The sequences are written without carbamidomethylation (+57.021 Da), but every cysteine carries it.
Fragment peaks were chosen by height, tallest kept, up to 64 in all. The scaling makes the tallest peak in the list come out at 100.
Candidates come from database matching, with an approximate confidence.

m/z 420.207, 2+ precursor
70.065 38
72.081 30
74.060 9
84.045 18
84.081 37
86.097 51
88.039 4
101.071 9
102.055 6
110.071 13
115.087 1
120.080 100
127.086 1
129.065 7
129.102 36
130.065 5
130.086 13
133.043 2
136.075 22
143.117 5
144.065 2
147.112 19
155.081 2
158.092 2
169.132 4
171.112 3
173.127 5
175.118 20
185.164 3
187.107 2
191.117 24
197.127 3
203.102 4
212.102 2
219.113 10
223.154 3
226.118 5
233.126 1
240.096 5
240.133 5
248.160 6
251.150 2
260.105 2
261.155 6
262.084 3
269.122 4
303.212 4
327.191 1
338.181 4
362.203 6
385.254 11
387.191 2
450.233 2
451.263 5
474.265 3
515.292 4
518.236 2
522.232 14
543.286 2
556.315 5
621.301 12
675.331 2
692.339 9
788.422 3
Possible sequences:
- FAVCTNK, probability 99%
Modified residues: only the fixed ones; Share of listed intensity explained: 51%; Cleavages seen: 6 of 6; Organism: Mytilus edulis
Identified fragments: 72.081 = Imm-V | 74.060 = Imm-T | 84.081 = Imm-K-NH3 | 120.080 = Imm-F | 129.102 = y1-H2O | 130.086 = y1-NH3 | 133.043 = Imm-C(cam) | 147.112 = y1 | 191.117 = a2 | 219.113 = b2 | 261.155 = y2 | 362.203 = y3 | 522.232 = y4 | 621.301 = y5 | 692.339 = y6

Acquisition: The sample was obtained from Mytilus edulis. Conditions of this sample: material: digestive gland mitochondria; extract: phosphoprotein enrichment; treatment: normoxic control. Cleavage enzyme: trypsin. MS instrument: Q Exactive.